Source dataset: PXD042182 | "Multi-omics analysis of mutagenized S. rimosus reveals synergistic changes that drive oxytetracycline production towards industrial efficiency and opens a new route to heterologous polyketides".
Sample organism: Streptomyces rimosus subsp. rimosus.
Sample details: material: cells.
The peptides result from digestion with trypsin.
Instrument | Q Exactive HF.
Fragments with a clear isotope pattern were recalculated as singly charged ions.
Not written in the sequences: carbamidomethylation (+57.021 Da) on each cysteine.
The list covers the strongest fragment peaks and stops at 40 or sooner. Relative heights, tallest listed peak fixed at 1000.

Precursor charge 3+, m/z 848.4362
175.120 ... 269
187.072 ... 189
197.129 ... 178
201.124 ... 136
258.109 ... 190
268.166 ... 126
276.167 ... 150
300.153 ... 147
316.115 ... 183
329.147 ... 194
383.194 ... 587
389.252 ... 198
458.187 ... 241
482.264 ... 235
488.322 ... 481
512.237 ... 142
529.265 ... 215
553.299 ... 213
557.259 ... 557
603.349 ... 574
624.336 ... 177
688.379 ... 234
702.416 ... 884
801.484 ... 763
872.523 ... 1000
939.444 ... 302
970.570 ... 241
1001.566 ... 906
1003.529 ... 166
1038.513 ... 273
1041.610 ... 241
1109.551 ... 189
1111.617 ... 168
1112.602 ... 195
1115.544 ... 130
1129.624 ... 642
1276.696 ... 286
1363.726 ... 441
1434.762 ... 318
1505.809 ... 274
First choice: AAGEEVPVADVAASFQEAVVDVLTR
Estimated probability: 0.99
Elemental formula: C111H179N29O39 | Theoretical neutral mass: 2542.2915 Da | Precursor error: -1.9 ppm | Matched intensity: 88% | Bonds covered: 18 of 24 | Protein's organism: Streptomyces rimosus
Labelled peaks:
y(8)	872.523
y(9)	1001.566
y(6)	702.416
y(7)	801.484
y(10)	1129.624
int(PVAD)	383.194
y(5)	603.349
b(6)	557.259
y(4)	488.322
y(12)	1363.726
y(13)	1434.762
b(10)	939.444
y(11)	1276.696
y(14)	1505.809
b(11)	1038.513
y(1)	175.120
b(5)	458.187
int(PVADV)	482.264
a(6)	529.265
int(PVADVA)	553.299
y(3)	389.252
y(10)-17	1112.602
b(4)	329.147
int(QE)	258.109
int(GE)	187.072
b(12)	1109.551
int(GEE)	316.115
int(VP)	197.129
y(10)-18	1111.617
y(2)	276.167
int(PVA)	268.166